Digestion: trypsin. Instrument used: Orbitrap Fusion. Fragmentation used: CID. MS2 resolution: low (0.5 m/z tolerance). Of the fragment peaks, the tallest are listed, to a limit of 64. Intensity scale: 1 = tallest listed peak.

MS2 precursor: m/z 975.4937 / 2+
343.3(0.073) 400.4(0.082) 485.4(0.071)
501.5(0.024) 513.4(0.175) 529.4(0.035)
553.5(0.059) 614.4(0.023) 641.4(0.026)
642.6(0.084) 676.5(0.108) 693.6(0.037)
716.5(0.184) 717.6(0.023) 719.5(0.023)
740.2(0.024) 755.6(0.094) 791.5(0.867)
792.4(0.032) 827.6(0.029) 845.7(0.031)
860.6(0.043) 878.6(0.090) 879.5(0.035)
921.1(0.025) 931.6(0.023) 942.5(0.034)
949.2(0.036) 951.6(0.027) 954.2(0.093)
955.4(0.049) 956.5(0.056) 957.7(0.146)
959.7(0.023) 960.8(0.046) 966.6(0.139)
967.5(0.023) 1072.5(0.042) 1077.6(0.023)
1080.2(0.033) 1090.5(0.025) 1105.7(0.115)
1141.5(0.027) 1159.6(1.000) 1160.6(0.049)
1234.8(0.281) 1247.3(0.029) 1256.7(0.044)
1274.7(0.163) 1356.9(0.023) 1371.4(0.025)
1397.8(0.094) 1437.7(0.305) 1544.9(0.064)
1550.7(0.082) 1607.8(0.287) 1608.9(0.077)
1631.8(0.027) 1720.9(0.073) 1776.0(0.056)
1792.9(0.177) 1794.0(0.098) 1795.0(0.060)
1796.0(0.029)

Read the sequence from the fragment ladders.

The 2+ precursor at m/z 975.4937 corresponds to a neutral mass of 1948.973 Da.

The y ions, taken from the C-terminus, build up from water plus a proton (19.018):
y? 553.5: +534.5 = a gap (residues unknown)
y? 716.5: +163.0 = Y
y? 1072.5: +356.0 = a gap (residues unknown)
y? 1159.6: +87.1 = S
y? 1274.7: +115.1 = D
y? 1437.7: +163.0 = Y
y? 1550.7: +113.0 = L/I
y? 1607.8: +57.1 = G
The last y ion falls 342.2 short of MH+, which corresponds to L/I with the terminal +229.16

The b-ion series, read from the N-terminus, with a start of 1.007 (one proton):
b1 343.3: +342.3 = L/I with the terminal +229.16
b2 400.4: +57.1 = G
b3 513.4: +113.0 = L/I
b4 676.5: +163.1 = Y
b5 791.5: +115.0 = D
b6 878.6: +87.1 = S
b8 1105.7: +227.1 = a gap that may be A + R, or L/I + N, or Q + V (this step gives no order)
b9 1234.8: +129.1 = E
b10 1397.8: +163.0 = Y
b11 1544.9: +147.1 = F
b12 1631.8: +86.9 = S
b14 1776.0: +144.2 = a gap that may be G + S (this step gives no order)
From the last b ion to the whole peptide (MH+ - H2O): 156.0 = R

Reading, N- to C-terminus: (tmt)-LGLYDS<gap 227.1>EYFS<gap 144.2>R (unresolved stretches are given as masses). Read L as L or I.

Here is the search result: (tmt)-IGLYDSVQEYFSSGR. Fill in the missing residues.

227.1 = VQ (calculated 227.127)
144.2 = SG (calculated 144.053)
Calculated mass 1948.973 Da; observed 1948.973 Da.

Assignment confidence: 0.99
Ions assigned: 1159.6 -> y10, 791.5 -> b5, 1437.7 -> y12, 1607.8 -> y14, 1234.8 -> b9, 716.5 -> y6, 513.4 -> b3, 1274.7 -> y11, 966.6 -> parent-H2O++, 1105.7 -> b8, 676.5 -> b4, 1397.8 -> b10, 878.6 -> b6, 400.4 -> b2, 1550.7 -> y13, 1608.9 -> y14 iso1, 343.3 -> b1, 485.4 -> a3, 1544.9 -> b11, 553.5 -> y5, 1776.0 -> b14, 956.5 -> y8-NH3, 1160.6 -> y10 iso1, 1256.7 -> y11-H2O, 860.6 -> b6-H2O, 1072.5 -> y9, 879.5 -> b6 iso1, 792.4 -> b5 iso1, 827.6 -> y7-H2O, 1631.8 -> b12, 719.5 -> y12++, 717.6 -> y6 iso1, 959.7 -> b7-H2O